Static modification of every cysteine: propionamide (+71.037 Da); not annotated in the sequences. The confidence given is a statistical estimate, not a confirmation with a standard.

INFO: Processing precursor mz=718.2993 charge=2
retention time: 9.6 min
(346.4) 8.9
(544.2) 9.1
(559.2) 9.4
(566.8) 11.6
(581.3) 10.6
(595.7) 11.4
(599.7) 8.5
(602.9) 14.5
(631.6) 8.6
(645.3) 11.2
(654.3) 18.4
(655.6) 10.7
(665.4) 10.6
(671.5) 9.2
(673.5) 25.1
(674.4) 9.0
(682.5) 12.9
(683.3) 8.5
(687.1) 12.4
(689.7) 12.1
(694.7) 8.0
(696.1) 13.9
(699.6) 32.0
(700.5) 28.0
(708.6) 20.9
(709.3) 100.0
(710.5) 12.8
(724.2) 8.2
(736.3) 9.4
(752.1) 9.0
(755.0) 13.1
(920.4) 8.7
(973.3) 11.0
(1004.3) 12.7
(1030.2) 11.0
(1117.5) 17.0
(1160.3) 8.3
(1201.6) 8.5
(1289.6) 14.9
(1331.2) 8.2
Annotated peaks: {"973.3": "y8", "602.9": "y11^2+", "631.6": "y12^2+", "1004.3": "b9", "1289.6": "b12", "559.2": "y10^2+ or b10^2+", "645.3": "y6-17 or b12^2+", "1117.5": "y10 or b10", "709.3": "precursor-18^2+"}
Matches:
  CGSSGCHDDLTAK (99%)
Formula: C55H90N18O23S2; Monoisotopic mass: 1434.5868 Da; Error: -1.9 ppm; Backbone bonds with an ion: 5 of 12; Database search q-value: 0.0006; Precursor neutral mass: 1434.584 Da

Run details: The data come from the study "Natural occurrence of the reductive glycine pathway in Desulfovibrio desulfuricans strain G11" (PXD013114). Organism of origin: Desulfovibrio falkowii. Tests whether Desulfovibrio desulfuricans strain G11 fixes CO2 through the reductive glycine pathway. Label-free proteomes of cells grown autotrophically (H2/CO2/sulphate) were compared with cells grown heterotrophically with added acetate (acetate/H2/CO2/sulphate), in biological replicates; only two heterotrophic runs are in this set. Sample conditions: strain: G11 (DSM 7057); material: cells; medium: heterotrophic (acetate/H2/CO2/sulphate); time: late exponential phase. Proteins were proteolysed with trypsin. For these measurements the instrument was LTQ Orbitrap and fragmentation was done by CID. Fragment tolerance: 0.5 m/z.